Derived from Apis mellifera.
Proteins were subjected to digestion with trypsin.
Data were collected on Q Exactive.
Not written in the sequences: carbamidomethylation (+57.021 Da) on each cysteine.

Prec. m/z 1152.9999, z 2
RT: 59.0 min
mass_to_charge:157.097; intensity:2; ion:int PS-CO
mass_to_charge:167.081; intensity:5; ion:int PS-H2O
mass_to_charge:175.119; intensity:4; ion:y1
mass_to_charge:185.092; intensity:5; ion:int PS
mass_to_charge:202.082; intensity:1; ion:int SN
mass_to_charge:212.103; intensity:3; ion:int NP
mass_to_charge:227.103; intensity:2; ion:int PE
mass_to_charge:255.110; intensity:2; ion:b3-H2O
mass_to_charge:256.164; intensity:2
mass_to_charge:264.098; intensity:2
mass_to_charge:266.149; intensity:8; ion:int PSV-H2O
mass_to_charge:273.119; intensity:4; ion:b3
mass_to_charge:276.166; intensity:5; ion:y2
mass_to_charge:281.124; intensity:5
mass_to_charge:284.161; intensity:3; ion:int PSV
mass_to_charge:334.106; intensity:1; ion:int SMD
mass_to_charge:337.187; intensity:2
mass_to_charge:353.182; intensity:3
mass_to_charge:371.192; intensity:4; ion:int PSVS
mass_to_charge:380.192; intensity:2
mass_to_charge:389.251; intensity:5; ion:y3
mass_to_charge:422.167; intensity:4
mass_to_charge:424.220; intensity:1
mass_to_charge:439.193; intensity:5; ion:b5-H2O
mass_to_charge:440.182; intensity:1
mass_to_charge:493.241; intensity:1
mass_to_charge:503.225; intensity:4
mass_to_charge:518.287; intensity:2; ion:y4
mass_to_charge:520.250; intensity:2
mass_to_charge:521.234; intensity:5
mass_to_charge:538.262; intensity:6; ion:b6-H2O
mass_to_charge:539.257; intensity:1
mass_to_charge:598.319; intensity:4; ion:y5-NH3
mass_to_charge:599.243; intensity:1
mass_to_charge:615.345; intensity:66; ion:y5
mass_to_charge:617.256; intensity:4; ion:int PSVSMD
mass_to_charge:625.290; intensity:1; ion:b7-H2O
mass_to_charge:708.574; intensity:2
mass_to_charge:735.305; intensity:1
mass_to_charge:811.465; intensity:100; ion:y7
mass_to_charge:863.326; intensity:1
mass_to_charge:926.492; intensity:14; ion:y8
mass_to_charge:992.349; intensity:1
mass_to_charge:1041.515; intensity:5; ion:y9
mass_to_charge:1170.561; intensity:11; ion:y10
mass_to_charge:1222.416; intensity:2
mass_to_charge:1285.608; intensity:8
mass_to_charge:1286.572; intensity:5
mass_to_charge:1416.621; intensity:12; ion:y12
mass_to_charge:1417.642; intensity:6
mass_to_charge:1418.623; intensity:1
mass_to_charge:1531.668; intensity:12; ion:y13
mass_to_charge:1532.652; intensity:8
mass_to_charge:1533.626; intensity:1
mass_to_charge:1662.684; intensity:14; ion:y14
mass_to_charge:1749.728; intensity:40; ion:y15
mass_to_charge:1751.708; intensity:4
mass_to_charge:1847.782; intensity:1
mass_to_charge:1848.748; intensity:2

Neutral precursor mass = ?
With 1.00728 as the proton mass, (m/z − 1.00728) × 2 = 2303.985 Da.

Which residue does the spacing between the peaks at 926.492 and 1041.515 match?
The residue mass of aspartate (D) is 115.027, which matches the gap of 115.023.

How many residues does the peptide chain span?
21 residues.

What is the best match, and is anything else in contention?
ASNPSVSMDMDEDDPVPEITR [99%]

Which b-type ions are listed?
b3.

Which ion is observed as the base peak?
What appears at m/z 811.465 is y7, namely the last 7 residues (PVPEITR), charge 1+.

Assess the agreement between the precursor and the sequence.
Compared with the calculated m/z (1153.0016), the error amounts to -1.5 ppm.

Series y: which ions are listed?
y1, y2, y3, y4, y5, y7, y8, y9, y10, y12, y13, y14 and y15.